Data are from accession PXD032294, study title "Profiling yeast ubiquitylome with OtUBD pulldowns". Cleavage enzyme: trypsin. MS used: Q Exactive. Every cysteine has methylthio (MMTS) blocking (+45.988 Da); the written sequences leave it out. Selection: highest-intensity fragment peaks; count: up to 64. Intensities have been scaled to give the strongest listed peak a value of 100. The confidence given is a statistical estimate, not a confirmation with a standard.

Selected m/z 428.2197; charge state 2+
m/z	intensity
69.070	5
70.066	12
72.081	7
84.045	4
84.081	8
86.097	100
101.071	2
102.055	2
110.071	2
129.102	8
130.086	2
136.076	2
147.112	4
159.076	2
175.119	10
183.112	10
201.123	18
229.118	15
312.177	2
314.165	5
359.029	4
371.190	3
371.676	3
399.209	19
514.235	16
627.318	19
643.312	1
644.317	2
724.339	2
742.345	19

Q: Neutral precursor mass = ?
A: 854.425 Da, obtained as 2 × (m/z − 1.00728).

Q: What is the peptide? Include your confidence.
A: IDLDSHR, very high, 99%

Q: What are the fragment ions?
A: 86.097 immonium L/I | 110.071 immonium H | 175.119 y1 | 201.123 a2 | 229.118 b2 | 312.177 y2 | 314.165 y5 2+ | 371.676 y6 2+ | 399.209 y3 | 514.235 y4 | 627.318 y5 | 724.339 y6-H2O | 742.345 y6

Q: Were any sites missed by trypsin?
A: None.

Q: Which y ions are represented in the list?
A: y1, y2, y3, y4, y5 and y6.